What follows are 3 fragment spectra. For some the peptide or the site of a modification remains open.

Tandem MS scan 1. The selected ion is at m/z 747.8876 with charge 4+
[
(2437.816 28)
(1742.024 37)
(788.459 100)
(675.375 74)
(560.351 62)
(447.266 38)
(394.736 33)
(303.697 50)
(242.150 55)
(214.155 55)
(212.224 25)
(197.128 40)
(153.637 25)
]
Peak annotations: y4+ at 447.266; y5+ at 560.351; y6+ at 675.375; y7+ at 788.459; y7++ at 394.736; b2+ at 242.150; a2+ at 214.155
Best hit: QLLQENEVQFLDKGDENTVIDLGSKR, 0.60; else anything else, 0.40

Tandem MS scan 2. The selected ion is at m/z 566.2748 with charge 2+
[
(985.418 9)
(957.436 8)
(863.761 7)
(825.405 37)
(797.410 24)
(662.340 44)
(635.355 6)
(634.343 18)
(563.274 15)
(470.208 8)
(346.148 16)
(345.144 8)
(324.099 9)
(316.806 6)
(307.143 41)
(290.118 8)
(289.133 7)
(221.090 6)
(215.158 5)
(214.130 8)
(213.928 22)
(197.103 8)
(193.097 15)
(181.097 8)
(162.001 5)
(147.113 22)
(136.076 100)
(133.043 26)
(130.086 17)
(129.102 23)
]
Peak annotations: y1+ at 147.113; y2+ at 307.143; y3+ at 470.208; b2+ at 214.130; b4+ at 563.274; b5+ at 662.340; b6+ at 825.405; y1-H2O+ at 129.102; y1-NH3+ at 130.086; y2-H2O+ at 289.133; y2-NH3+ at 290.118; b2-NH3+ at 197.103; a5+ at 634.343; a6+ at 797.410; internal YC[+57.0215] at 324.099; imm C(cam) at 133.043; imm Y at 136.076
Best hit: GRWYVYC[+57.0215]K, 0.99

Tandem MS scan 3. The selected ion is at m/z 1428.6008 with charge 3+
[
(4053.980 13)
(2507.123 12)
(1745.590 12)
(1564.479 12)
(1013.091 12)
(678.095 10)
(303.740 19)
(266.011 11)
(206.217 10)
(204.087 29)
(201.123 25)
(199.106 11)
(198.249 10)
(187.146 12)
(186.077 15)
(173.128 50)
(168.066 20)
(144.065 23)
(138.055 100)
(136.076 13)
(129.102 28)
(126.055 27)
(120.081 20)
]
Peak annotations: none made
Best hit: unknown

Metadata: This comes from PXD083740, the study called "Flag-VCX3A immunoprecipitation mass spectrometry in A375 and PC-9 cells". Organism(s): Homo sapiens. The study identifies proteins associated with VCX3A in the nuclei of A375 melanoma and PC-9 lung adenocarcinoma cells. Cells carrying a doxycycline-inducible 3xFlag-VCX3A construct were grown with or without doxycycline, and the uninduced samples served as matched anti-Flag immunoprecipitation controls. Nuclear extracts by sequential fractionation, anti-Flag immunoprecipitation with Protein A/G beads, acid elution, trypsin digestion; label-free DDA LC-MS/MS on Q Exactive HF Orbitrap. The digestion used trypsin. Mass spectrometer: Q Exactive HF. Fragmentation method: HCD.